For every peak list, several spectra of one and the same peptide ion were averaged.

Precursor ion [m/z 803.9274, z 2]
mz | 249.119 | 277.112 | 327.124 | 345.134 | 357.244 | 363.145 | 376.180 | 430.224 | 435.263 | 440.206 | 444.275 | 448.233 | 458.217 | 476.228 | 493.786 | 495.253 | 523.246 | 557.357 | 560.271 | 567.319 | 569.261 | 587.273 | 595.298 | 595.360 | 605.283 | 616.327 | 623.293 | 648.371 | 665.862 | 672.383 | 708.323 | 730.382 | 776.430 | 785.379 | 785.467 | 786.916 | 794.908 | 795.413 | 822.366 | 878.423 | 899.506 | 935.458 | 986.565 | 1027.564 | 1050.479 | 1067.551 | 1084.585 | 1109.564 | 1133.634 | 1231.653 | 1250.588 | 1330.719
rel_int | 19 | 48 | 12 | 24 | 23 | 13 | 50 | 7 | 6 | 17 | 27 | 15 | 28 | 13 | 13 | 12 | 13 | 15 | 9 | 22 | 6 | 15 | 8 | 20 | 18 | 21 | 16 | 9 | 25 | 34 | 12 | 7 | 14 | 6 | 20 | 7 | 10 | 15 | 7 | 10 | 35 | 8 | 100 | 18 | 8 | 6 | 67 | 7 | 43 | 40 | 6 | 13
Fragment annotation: 357.24 [y3 +PLK]; 444.28 [y4 +S]; 557.36 [y5 +L]; 672.38 [y6 +D]; 785.47 [y7 +I]; 899.51 [y8 +N]; 1027.56 [y9 +Q]; 1084.59 [y10 +G]; 1231.65 [y11 +F]; 616.33 [y11++]; 1330.72 [y12 +V]; 665.86 [y12++]; 730.38 [y13++ +E]; 277.11 [b2 +FE]; 376.18 [b3 +V]; 523.25 [b4 +F]; 708.32 [b6 +GQ]; 822.37 [b7 +N]; 935.46 [b8 +I]; 1050.48 [b9 +D]; 1250.59 [b11 +LS]; 1067.55 [y10-NH3]; 249.12 [a2]; 495.25 [a4]; 794.91 [precursor-H2O++]; 795.41 [precursor-H2O++ iso1]
Assignment: FEVFGQNIDLSPLK (secure, 99%)
PTMs: none; Residues the ladder does not order: P12-K14

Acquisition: The sample was sourced from Zea mays. The data were collected using CID fragmentation.